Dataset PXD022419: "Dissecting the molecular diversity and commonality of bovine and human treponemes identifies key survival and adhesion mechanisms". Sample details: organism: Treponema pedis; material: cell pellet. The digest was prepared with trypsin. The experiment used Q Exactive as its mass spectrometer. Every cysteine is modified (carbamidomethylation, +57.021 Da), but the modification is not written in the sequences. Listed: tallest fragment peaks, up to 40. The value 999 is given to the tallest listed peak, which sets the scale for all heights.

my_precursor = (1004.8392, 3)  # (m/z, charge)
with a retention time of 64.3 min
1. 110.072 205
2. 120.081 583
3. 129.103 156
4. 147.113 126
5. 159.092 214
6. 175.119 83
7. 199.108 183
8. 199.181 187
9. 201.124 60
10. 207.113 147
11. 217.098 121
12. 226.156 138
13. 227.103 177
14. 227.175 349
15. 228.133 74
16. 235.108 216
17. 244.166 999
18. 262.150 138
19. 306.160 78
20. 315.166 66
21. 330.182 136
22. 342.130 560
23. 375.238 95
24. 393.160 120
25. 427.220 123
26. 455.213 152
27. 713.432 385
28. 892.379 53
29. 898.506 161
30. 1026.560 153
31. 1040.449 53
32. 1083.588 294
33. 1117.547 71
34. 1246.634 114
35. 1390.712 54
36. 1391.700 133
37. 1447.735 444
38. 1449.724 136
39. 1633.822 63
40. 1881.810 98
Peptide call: FSLPEDINQDEVSAHFENGVLTVNIPK, 60%
Ion assignments: 110.07 immonium H, 120.08 immonium F, 129.10 y1-H2O, 147.11 y1, 207.11 a2, 217.10 b2-H2O, 226.16 y2-H2O, 235.11 b2, 244.17 y2, 315.17 internal TVN, 330.18 b3-H2O, 342.13 internal PED, 427.22 internal SLPE, 455.21 internal LPED